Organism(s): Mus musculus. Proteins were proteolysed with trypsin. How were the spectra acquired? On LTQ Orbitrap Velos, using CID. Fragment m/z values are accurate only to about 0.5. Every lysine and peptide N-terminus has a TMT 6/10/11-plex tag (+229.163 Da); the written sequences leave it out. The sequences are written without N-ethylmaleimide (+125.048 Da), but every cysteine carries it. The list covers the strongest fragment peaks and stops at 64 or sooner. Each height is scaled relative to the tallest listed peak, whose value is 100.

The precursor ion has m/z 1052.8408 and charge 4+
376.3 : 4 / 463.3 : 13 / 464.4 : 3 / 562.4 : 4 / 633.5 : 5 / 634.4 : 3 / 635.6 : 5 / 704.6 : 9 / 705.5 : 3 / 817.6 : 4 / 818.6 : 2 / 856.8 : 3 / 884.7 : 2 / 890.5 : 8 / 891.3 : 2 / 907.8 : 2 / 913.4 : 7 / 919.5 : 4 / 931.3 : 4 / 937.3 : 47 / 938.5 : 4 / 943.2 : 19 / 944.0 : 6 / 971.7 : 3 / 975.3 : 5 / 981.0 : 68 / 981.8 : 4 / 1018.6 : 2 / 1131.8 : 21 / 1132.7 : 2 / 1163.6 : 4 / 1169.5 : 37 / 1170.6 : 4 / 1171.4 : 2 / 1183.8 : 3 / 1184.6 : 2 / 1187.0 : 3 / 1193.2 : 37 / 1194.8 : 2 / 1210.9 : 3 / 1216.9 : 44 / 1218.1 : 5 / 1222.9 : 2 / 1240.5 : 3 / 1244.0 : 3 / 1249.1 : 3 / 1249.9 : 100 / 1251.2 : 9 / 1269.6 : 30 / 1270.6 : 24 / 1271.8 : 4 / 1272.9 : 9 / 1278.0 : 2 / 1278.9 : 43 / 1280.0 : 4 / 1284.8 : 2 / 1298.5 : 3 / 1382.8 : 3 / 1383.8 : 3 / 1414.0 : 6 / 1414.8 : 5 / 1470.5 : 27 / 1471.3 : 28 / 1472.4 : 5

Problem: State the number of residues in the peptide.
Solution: Number of residues: 32.

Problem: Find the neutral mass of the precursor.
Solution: 4207.334 Da, found by subtracting 1.00728 from the m/z and multiplying the difference by 4.

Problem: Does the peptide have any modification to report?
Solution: None to report.

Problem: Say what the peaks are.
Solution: y1 at 376.3; y2 at 463.3; y2 13C at 464.4; y3 at 562.4; y4 at 633.5; y10^2 at 635.6; y5 at 704.6; y5 13C at 705.5; y6 at 817.6; y6 13C at 818.6; b21^3 at 943.2; b22^3 at 981.0; b16^2 at 1183.8; y10 at 1269.6; y10 13C at 1270.6; y11 at 1382.8; b21^2 at 1414.0; b22^2 at 1470.5

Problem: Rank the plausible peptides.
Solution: VLKEVESVTPEHCIFASNTSALPINQIAAVSK, 99%

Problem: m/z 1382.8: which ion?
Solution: The ion observed at m/z 1382.8 is y11. It represents the last 11 residues (LPINQIAAVSK), charge 1+.

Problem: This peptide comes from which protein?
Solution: Trifunctional enzyme subunit alpha, mitochondrial (Hadha, Q8BMS1), residues 458 to 489.

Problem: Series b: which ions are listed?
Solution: b16, b21 and b22.

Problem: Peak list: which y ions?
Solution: y1, y2, y3, y4, y5, y6, y10 and y11.